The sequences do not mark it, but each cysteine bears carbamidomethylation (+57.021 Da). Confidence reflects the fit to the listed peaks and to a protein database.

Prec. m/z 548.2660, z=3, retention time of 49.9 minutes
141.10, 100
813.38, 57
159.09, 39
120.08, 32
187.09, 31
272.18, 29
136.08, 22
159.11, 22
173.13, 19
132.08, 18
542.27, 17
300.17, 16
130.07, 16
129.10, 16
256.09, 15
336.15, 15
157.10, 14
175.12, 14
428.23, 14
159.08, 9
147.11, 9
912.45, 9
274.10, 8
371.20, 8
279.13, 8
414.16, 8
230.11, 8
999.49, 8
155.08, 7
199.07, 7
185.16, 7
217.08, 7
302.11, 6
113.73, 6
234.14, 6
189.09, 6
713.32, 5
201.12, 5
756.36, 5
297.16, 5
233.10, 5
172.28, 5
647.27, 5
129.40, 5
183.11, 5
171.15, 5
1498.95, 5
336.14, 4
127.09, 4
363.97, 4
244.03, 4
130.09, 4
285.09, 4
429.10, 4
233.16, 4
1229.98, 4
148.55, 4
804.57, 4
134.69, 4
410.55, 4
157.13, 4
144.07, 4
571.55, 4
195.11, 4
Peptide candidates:
* LWDTGASVGDVNGHSK: 99%
Modified residues: none
Formula: C70H107N21O25
Precursor mass error: +0.9 ppm
Termini: one end was not made by the enzyme
Residues the ladder does not order: L1-W2, D3-A6, D10-V11
Fragment matches:
- 129.10: y1-18
- 130.09: y1-17
- 147.11: y1
- 159.09: immonium W
- 230.11: int. TGA
- 234.14: y2
- 256.09: int. DTG-18
- 272.18: a2
- 274.10: int. DTG
- 300.17: b2
- 371.20: y3
- 428.23: y4
- 542.27: y5
- 713.32: b7-18
- 756.36: y7
- 813.38: y8
- 912.45: y9
- 999.49: y10

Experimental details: The proteins were cleaved with trypsin. Spectra from Q Exactive.